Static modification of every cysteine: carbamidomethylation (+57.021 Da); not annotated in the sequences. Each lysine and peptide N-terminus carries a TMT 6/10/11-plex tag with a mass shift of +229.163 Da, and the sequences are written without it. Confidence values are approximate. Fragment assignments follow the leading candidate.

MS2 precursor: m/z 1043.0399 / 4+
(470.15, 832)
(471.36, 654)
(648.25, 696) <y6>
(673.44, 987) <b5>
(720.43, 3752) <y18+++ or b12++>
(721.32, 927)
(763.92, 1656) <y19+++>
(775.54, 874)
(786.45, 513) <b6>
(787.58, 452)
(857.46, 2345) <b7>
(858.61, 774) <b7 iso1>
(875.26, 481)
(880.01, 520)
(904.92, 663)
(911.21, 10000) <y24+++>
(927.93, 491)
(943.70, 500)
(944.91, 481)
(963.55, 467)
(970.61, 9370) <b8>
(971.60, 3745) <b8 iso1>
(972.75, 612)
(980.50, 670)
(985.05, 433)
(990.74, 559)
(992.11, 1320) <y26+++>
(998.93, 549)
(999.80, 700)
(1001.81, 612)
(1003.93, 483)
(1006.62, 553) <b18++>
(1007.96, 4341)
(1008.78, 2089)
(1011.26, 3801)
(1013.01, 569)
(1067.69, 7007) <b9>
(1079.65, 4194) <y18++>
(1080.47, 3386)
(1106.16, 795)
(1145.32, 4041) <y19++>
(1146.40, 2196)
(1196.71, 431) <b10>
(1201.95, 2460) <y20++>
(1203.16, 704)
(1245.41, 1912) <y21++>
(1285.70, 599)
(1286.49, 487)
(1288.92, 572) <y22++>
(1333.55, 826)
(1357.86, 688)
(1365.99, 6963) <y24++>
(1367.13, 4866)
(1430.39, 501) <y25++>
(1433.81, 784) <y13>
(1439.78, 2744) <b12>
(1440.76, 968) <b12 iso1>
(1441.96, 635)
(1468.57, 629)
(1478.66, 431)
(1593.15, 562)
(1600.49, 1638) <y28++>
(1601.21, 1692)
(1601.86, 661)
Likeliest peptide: SGLGEIALPENEPGSSIMPGKVNPTQCEAVTMVAAR (90%)
Modified residues: only the fixed ones
Elemental formula: C172[13C]8H300N46[15N]2O58S3
Calculated monoisotopic mass: 4168.1372 Da
Error: -1.6 ppm
Intensity explained: 63%
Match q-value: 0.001
Precursor neutral mass: 4168.130 Da

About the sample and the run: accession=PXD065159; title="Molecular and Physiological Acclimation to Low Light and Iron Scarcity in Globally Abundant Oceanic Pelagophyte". Sample organism: Pelagomonas calceolata. Experimental condition: strain: CCMP1756; material: cells; medium: Aquil synthetic seawater; mixed conditions: iron replete, deplete and resupply at high and low light, day and night, plus pooled reference; fraction: 10. The digesting enzyme was trypsin. Mass spectrometer: LTQ Orbitrap Velos. Fragmentation method: CID. Low-resolution MS/MS; allow 0.5 m/z on fragment masses.